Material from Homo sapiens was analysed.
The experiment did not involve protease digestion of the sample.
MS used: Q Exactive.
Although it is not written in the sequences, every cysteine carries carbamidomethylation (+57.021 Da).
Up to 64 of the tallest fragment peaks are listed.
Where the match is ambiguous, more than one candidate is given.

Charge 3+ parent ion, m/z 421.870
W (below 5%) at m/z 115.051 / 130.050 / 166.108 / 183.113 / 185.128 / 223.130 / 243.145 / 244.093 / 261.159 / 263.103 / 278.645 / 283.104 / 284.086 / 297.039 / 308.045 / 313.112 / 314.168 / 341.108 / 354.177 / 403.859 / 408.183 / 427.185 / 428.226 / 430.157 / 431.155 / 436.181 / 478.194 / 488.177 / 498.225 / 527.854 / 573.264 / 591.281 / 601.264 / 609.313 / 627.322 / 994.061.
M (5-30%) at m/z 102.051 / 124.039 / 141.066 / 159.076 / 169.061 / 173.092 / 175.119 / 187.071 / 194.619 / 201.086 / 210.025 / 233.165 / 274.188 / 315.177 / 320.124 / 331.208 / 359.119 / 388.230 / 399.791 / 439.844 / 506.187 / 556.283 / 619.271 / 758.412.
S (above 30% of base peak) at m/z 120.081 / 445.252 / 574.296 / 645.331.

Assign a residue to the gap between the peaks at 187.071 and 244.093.
The gap amounts to 57.022; the matching residue is glycine (G) at residue mass 57.021.

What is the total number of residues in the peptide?
Its length is 13 residues.

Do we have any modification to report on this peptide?
None to report.

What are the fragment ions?
175.119 (y(1)+) | 274.188 (y(2)+) | 331.208 (y(3)+) | 166.108 (y(3)++) | 388.230 (y(4)+) | 194.619 (y(4)++) | 445.252 (y(5)+) | 223.130 (y(5)++) | 574.296 (y(6)+) | 645.331 (y(7)+) | 758.412 (y(8)+) | 187.071 (b(2)+) | 244.093 (b(3)+) | 359.119 (b(4)+) | 506.187 (b(5)+) | 619.271 (b(6)+) | 428.226 (y(5)-NH3+) | 556.283 (y(6)-H2O+) | 278.645 (y(6)-H2O++) | 627.322 (y(7)-H2O+) | 314.168 (y(7)-H2O++) | 169.061 (b(2)-H2O+) | 341.108 (b(4)-H2O+) | 488.177 (b(5)-H2O+) | 601.264 (b(6)-H2O+) | 159.076 (a(2)+) | 478.194 (a(5)+) | 591.281 (a(6)+) | 115.051 (internal-GG) | 173.092 (internal-AE-CO) | 185.128 (internal-LA) | 201.086 (internal-AE) | 233.165 (internal-FL-CO) | 261.159 (internal-FL) | 263.103 (internal-DF) | 320.124 (internal-GDF) | 120.081 (immonium F)

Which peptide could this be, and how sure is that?
GEGDFLAEGGGVR
Probability correct: 0.99

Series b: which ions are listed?
b2, b3, b4, b5 and b6.